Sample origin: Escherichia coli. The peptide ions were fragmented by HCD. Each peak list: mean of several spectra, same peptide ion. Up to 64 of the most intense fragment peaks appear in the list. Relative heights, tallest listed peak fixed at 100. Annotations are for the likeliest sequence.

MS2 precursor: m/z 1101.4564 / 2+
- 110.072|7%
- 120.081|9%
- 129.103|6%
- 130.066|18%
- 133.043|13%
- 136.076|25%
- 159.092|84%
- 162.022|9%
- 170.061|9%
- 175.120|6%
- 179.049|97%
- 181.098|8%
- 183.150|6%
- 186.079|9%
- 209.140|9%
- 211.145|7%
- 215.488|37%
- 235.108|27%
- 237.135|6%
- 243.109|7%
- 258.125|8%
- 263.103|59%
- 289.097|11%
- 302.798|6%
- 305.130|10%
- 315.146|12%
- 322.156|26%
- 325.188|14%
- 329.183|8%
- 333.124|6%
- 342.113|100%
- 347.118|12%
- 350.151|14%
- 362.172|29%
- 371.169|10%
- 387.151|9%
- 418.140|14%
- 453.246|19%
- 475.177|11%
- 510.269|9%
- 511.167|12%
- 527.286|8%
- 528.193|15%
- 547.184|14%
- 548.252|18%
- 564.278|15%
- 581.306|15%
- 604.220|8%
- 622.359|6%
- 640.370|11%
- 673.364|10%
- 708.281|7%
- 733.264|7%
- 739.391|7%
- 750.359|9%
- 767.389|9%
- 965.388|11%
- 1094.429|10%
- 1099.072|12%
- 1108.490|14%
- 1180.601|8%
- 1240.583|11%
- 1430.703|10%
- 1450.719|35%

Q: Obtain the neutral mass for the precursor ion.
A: 2200.898 Da; that is (m/z − 1.00728) times 2.

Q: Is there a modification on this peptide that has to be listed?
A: Yes, record carbamidomethylation on C5 and carbamidomethylation on C17.

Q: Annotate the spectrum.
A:
mz,ion
179.05,y1
342.11,y2
528.19,y3
1108.49,y9
263.10,b2
362.17,b3
548.25,b4
708.28,b5
965.39,b7
1094.43,b8
235.11,a2
183.15,internal PL-CO
211.15,internal PL
243.11,internal NQ
258.13,internal AW
289.10,internal C(cam)Q
315.15,internal GAW
322.16,internal WY-CO
325.19,internal PLN
347.12,internal WC(cam)
350.15,internal WY
371.17,internal NQGA
387.15,internal QEE
418.14,internal C(cam)QE
453.25,internal PLNQ
475.18,internal WC(cam)Q
510.27,internal PLNQG
547.18,internal C(cam)QEE
581.31,internal PLNQGA
604.22,internal WC(cam)QE
120.08,imm F
133.04,imm C(cam)
136.08,imm Y
159.09,imm W

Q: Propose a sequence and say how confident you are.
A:
  DFVWC(cam)QEEPLNQGAWYC(cam) (99%)